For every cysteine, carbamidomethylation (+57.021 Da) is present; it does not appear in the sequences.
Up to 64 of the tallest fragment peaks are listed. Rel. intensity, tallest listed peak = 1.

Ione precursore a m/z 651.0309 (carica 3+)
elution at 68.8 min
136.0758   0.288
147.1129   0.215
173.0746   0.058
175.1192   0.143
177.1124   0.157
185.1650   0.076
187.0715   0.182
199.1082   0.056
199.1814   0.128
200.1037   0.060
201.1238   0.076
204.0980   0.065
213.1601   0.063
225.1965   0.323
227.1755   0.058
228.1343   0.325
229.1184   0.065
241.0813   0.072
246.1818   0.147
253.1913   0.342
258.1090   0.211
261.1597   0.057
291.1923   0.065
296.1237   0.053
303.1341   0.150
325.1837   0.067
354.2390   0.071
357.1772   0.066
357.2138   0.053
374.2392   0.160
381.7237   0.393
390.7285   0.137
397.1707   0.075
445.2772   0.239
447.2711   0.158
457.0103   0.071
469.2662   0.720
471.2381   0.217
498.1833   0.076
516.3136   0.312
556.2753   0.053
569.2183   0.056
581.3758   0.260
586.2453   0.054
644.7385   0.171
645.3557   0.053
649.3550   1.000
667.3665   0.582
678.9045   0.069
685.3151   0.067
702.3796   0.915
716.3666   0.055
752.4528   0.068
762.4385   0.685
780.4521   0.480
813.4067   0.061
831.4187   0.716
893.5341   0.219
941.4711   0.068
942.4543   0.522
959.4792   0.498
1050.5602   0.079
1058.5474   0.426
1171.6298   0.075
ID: [Delta:H(2)C(2)]-ILTDPTLIVQEGEAAQVK
Probability correct: 0.85
Next best: something else [0.15]
PTMs: an acetaldehyde adduct on the N-terminus
Calculated mass: 1950.0674 Da
Mass error: +1.8 ppm
Share of listed intensity explained: 77%
Bonds covered: 15 of 17
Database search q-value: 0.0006
From protein: General secretion pathway protein D (gspD, P74189)
Annotated peaks: y1 = 147.1129, internal-IV-CO = 185.1650, internal-EG = 187.0715, internal-PT = 199.1082, internal-LI-CO = 199.1814, internal-AQ = 200.1037, internal-IV = 213.1601, a2 = 225.1965, internal-LI = 227.1755, internal-VQ = 228.1343, y2 = 246.1818, b2 = 253.1913, internal-QE = 258.1090, b3 = 354.2390, internal-VQE = 357.1772, y3-NH3 = 357.2138, y3 = 374.2392, y4 = 445.2772, b4 = 469.2662, y9-H2O²⁺ = 471.2381, y5 = 516.3136, y6 = 645.3557, b6-H2O = 649.3550, b6 = 667.3665, y7 = 702.3796, a7 = 752.4528, b7-H2O = 762.4385, b7 = 780.4521, y8-H2O = 813.4067, y8 = 831.4187, b8 = 893.5341, y9-H2O = 941.4711, y9-NH3 = 942.4543, y9 = 959.4792, y10 = 1058.5474, y11 = 1171.6298

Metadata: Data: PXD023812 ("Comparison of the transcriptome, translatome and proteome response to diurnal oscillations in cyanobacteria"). The sample under study is from Synechocystis sp. PCC 6803 substr. GT-I. Sample details: strain: PCC 6803 substrain GT-I; material: cells; medium: BG-11; setting: turbidostat photobioreactor, artificial day-night light regime, 7% CO2. enzyme=trypsin. Spectra were acquired by HCD fragmentation; the instrument was Q Exactive HF.